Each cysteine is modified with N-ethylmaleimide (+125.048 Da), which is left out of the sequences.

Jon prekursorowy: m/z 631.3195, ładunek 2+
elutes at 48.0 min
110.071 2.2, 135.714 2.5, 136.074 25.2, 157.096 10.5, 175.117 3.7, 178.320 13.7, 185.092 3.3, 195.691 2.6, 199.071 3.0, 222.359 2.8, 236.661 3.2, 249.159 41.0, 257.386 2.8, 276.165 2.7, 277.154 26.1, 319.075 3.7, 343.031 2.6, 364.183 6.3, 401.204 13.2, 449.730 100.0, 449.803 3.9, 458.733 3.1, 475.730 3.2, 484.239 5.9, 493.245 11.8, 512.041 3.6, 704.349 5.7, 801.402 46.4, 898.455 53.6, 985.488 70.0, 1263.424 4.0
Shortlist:
* YLSPPNQWTR - 0.99
Modified residues: none
Elemental formula: C58H84N16O16
Calculated mass: 1260.6251 Da
Precursor mass error: -0.5 ppm
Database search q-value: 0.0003
Order not shown by the fragments: Y1-L2, N6-W8
Fragment ions: 175.12 y1 | 276.17 y2 | 704.35 y5 | 801.40 y6 | 401.20 y6++ | 898.46 y7 | 449.73 y7++ | 985.49 y8 | 493.25 y8++ | 277.15 b2 | 364.18 b3 | 484.24 y8-H2O++ | 249.16 a2 | 157.10 SP-CO internal | 185.09 SP internal | 136.07 Imm-Y

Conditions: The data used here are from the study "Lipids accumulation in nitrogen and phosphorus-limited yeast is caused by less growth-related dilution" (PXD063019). Organisms in this study: Yarrowia lipolytica and Rhodotorula toruloides. Experimental condition: strain: IFO0880; material: cells; method: label-free data-dependent acquisition, Orbitrap Fusion Lumos. Digested with trypsin. MS2 fragmentation method: HCD.